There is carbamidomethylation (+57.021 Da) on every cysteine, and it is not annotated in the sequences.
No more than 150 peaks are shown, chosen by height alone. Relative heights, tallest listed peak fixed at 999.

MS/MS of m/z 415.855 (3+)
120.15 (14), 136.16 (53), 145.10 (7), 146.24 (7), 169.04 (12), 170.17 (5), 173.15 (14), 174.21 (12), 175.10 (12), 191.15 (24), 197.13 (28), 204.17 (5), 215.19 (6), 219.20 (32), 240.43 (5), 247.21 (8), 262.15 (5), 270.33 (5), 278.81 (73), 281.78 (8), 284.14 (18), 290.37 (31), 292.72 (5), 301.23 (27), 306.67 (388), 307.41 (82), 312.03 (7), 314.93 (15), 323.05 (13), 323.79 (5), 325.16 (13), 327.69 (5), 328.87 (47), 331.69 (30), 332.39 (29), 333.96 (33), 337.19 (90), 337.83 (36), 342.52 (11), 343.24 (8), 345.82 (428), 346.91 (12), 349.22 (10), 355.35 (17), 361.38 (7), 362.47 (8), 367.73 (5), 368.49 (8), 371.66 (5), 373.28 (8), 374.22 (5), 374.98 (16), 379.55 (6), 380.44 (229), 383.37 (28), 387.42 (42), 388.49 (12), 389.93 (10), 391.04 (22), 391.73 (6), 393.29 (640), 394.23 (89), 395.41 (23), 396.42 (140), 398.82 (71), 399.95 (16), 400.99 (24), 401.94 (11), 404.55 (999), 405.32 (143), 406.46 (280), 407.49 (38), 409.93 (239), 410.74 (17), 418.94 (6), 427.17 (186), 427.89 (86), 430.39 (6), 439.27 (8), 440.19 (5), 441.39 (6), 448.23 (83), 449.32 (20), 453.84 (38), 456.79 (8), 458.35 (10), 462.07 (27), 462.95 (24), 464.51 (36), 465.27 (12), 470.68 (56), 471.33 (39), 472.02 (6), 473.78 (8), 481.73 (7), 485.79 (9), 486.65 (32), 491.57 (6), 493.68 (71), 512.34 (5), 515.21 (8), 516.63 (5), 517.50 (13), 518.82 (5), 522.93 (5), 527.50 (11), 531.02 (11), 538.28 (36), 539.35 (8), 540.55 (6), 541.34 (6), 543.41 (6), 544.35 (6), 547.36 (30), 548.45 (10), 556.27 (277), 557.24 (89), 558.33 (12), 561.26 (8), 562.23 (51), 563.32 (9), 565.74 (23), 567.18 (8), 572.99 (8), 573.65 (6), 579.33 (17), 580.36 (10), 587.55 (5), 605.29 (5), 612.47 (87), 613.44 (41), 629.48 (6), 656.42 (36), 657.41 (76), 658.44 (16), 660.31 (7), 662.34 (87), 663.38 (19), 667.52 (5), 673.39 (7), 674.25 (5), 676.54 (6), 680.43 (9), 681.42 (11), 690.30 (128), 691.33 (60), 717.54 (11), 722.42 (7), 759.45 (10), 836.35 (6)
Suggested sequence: YHFNQYSMR
Assignment confidence: 0.99
Other contenders: none found
Chemical formula: C56H76N16O15S; Theoretical neutral mass: 1244.5397 Da; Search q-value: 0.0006; Precursor neutral mass: 1244.543 Da; Order not fixed by the main ion series: Y1-H2, M8-R9
Fragment matches: 278.81 (y4^2), 301.23 (b2), 345.82 (b5^2), 393.29 (y3), 394.23 (y3 isotope), 409.93 (precursor-H2O^3), 427.17 (b6^2), 448.23 (b3), 449.32 (b3 isotope), 470.68 (b7^2), 556.27 (y4), 557.24 (y4 isotope), 562.23 (b4), 563.32 (b4 isotope), 690.30 (b5), 691.33 (b5 isotope)

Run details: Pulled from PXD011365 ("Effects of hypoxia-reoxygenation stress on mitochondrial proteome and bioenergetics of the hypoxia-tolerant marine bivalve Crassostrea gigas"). The specimen is from Magallana gigas. Recorded for this sample: material: gill mitochondria; extract: phosphoprotein-enriched mitochondrial proteins. Peptides were generated by digestion with trypsin. MS2 resolution: low (0.5 m/z tolerance).